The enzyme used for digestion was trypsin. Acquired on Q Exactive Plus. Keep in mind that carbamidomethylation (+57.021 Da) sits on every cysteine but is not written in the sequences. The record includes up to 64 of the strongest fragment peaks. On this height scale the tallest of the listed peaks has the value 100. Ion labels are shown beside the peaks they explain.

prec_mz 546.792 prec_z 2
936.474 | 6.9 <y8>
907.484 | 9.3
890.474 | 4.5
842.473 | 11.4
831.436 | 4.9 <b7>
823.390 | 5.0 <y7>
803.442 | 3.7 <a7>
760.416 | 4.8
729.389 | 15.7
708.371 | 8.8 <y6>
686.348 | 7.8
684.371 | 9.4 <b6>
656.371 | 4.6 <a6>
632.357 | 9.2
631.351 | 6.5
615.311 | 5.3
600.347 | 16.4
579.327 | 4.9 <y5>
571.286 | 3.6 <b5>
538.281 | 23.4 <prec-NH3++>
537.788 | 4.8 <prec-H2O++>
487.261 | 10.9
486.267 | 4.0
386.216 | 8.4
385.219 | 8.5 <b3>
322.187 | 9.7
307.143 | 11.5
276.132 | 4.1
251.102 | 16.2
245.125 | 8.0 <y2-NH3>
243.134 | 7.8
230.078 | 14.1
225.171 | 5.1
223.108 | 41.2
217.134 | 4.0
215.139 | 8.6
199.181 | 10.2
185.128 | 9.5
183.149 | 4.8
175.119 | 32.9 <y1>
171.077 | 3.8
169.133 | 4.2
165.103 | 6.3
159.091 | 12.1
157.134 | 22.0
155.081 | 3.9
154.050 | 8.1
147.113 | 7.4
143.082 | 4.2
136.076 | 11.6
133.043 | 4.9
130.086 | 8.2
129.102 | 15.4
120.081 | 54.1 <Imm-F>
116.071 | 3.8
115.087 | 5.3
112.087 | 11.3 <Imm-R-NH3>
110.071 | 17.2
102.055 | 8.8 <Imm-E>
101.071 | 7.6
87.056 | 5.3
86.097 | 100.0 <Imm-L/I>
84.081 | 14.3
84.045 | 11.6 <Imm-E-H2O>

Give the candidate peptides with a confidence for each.
1. RLDEGLFSR, 0.90

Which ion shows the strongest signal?
The ion at m/z 86.097 is Imm-L/I, corresponding to the immonium ion of leucine or isoleucine.

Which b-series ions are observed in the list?
b3, b5, b6 and b7.